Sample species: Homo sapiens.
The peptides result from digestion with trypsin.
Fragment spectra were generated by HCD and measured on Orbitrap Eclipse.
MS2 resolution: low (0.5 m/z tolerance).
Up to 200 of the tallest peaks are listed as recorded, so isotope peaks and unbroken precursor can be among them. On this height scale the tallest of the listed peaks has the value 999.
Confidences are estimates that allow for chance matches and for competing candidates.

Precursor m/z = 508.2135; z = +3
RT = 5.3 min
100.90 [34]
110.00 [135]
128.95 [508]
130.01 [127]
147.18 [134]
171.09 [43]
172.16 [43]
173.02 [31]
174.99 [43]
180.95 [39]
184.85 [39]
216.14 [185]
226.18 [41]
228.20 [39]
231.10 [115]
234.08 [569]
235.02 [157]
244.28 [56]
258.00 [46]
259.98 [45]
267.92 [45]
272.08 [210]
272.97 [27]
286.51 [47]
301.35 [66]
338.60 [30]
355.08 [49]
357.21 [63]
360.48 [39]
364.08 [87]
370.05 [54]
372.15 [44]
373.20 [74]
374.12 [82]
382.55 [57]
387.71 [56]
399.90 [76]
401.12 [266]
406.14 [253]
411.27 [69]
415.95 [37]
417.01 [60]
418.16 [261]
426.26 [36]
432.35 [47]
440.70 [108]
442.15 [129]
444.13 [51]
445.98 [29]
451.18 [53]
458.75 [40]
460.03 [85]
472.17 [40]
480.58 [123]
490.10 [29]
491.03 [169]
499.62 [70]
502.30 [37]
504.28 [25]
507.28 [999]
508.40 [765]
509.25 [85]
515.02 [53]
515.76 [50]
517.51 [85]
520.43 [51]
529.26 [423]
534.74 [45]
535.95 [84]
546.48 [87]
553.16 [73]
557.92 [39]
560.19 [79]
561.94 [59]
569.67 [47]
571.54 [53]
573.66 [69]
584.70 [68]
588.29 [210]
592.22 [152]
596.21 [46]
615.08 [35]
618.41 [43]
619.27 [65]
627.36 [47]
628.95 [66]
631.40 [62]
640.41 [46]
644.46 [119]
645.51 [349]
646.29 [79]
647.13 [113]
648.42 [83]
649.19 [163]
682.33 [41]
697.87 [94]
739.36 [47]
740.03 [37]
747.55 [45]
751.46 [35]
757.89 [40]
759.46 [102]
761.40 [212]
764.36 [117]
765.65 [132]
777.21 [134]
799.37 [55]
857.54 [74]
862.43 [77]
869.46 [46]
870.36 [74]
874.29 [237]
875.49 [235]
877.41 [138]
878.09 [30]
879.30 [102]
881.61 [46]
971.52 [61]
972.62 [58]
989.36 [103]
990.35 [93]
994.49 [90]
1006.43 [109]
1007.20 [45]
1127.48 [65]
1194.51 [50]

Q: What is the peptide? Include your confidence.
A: RDEQDDDDKGDSK
Confidence in the match: 99%

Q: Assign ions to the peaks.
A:
128.95	a1 or y1-H2O
147.18	y1
174.99	y3^2
234.08	y2
272.08	b2
382.55	y7^2
401.12	b3
406.14	y4
418.16	y11^3
529.26	b4
561.94	y10^2
645.51	b11^2
649.19	y6
764.36	y7
874.29	b7
879.30	y8
989.36	b8

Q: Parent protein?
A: Golgi phosphoprotein 3 (GOLPH3, Q9H4A6), residues 44 to 56.

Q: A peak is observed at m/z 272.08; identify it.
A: The annotation at m/z 272.08 is b2, which stands for the first 2 residues (RD), charge 1+.

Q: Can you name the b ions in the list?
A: b2, b3, b4, b7, b8 and b11.